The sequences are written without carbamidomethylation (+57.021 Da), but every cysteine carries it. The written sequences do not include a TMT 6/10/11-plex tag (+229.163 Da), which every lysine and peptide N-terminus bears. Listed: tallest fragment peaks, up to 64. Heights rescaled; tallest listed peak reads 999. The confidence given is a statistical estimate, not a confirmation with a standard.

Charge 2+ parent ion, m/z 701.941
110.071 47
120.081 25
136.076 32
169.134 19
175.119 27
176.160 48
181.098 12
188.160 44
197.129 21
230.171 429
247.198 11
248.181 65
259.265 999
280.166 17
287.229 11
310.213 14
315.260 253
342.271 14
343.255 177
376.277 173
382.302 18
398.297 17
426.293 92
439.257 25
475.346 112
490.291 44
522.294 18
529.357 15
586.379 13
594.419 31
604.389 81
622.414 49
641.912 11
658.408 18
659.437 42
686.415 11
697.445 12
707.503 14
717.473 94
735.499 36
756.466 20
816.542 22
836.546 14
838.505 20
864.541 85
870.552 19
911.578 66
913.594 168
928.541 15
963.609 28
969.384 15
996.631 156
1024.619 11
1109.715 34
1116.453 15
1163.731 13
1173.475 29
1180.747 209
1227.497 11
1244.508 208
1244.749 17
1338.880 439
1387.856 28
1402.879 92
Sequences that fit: {"IM(ox)PVLEVK": "secure, 99%"}
PTMs: oxidation on M2 | Chemical formula: C59[13C]8H117N11[15N]2O16S | Calculated mass: 1401.8671 Da | Protein match: Small ribosomal subunit protein uS7 (rpsG, P21469) | Protein's organism: Bacillus subtilis | Observed mass: 1401.867 Da | Order taken from the database: none
Fragment matches: 230.171 is whole tag | 315.260 is a1 | 343.255 is b1 | 376.277 is y1 | 913.594 is y6 | 996.631 is y7-CH4SO | 475.346 is y2 | 717.473 is y4 | 426.293 is b2-CH4SO | 1402.879 is precursor | 864.541 is b6-CH4SO | 604.389 is y3 | 622.414 is b4-CH4SO | 490.291 is b2 | 735.499 is b5-CH4SO | 963.609 is b7-CH4SO | 439.257 is internal PVLE | 816.542 is y5 | 928.541 is b6 | 310.213 is internal PVL | 586.379 is y3-H2O | 686.415 is b4

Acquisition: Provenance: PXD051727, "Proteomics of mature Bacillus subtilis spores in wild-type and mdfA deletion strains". The biological material was derived from Bacillus subtilis PY79. Sample conditions: strain: PY79; material: mature spores; extract: high pH reversed-phase peptide fraction; fraction: 5. Protease: trypsin. The instrument was Orbitrap Fusion.